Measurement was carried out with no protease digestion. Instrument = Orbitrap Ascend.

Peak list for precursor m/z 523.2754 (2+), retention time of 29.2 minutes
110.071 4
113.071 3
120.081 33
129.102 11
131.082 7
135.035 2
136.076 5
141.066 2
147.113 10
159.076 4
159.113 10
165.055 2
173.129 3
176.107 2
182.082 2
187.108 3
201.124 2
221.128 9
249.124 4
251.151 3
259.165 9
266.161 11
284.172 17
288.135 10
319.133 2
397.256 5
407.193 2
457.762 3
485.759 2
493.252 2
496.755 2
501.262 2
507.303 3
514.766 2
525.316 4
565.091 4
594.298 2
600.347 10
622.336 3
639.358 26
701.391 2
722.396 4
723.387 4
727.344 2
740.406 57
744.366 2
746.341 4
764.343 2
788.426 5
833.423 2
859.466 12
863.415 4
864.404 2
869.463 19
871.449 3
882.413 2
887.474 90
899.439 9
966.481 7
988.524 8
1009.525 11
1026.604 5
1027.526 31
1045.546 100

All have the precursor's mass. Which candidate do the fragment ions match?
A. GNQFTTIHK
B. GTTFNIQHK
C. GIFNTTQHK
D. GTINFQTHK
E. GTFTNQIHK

Choose E, GTFTNQIHK. b and y ion matches: 5 for A, 9 for B, 4 for C, 6 for D and 11 for E.

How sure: almost certain
Peak identities:
  147.113 y(1)
  284.172 y(2)
  397.256 y(3)
  525.316 y(4)
  639.358 y(5)
  740.406 y(6)
  887.474 y(7)
  988.524 y(8)
  159.076 b(2)
  407.193 b(4)
  899.439 b(8)
  129.102 y(1)-18
  266.161 y(2)-18
  507.303 y(4)-18
  622.336 y(5)-17
  722.396 y(6)-18
  869.463 y(7)-18
  485.759 y(8)-18^2
  141.066 b(2)-18
  288.135 b(3)-18
  744.366 b(7)-18
  882.413 b(8)-17
  131.082 a(2)
  514.766 precursor-17^2
  1045.546 precursor
  221.128 internal-TF-28
  249.124 internal-TF
  251.151 internal-IH
  493.252 internal-NQIH
  110.071 immonium H
  120.081 immonium F